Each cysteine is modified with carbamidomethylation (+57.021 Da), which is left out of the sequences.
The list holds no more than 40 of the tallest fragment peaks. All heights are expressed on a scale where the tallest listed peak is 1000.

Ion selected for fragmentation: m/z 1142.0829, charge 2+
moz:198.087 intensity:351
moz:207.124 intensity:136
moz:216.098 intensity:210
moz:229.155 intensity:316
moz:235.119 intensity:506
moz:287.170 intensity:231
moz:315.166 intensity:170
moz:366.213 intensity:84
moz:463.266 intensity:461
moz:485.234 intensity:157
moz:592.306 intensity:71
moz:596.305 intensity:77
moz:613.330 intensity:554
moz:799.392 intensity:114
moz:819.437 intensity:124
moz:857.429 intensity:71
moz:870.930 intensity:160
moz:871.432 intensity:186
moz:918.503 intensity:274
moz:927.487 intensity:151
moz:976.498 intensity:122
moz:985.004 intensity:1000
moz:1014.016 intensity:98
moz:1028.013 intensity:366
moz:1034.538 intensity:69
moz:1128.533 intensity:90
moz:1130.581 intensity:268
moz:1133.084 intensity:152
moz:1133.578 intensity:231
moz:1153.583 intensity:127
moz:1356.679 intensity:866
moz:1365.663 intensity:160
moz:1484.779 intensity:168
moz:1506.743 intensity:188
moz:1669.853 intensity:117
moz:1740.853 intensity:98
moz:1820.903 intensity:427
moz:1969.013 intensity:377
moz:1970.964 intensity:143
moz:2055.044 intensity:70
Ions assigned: y_2 +PI 229.155, y_3 +H 366.213, y_4 +P 463.266, y_5 +E 592.306, y_8 +GGL 819.437, y_9 +V 918.503, y_11 +PD 1130.581, y_13 +PE 1356.679, y_14 +K 1484.779, y_16 +GQ 1669.853, y_19 +PTT 1969.013, y_19^2+ 985.004, y_20^2+ +V 1034.538, b_3 +GSA 216.098, b_4 +V 315.166, b_9 799.392, b_10 +K 927.487, b_12 +PE 1153.583, b_14 +PD 1365.663, b_19 1820.903, b_21^2+ +PH 1028.013, y_19-NH3^2+ 976.498, b_3-H2O 198.087, b_7-H2O 596.305, a_4 287.170, p-H2O^2+ 1133.084, p-NH3^2+ 1133.578, PH-CO internal 207.124, PH internal 235.119, PTTGQ internal 485.234, PTTGQK internal 613.330
Top candidate: GSAVPTTGQKPEPDVGGLEPHPI (prob. 0.99)
Modified residues: none; Calculated monoisotopic mass: 2282.1543 Da; Precursor error: -1.3 ppm; Explained intensity: 88%; Cleavages seen: 12 of 22; Observed mass: 2282.151 Da; Stretches of unproven order: G1-A3, P5-T7, G8-Q9, P11-E12, P13-D14, G16-L18, P22-I23

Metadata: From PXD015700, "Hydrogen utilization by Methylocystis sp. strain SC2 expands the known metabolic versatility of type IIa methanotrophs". The sample under study is from Methylocystis hydrogenophila. Cell pellets lysed by sonication in 2% sodium deoxycholate with TCEP at 95 °C, alkylated with iodoacetamide, digested with LysC and trypsin, SDC removed with TFA, C18 desalted; label-free LC-MS/MS on Q Exactive. Conditions of this sample: strain: SC2; material: cells. The protease used was trypsin. The spectra were recorded on Q Exactive.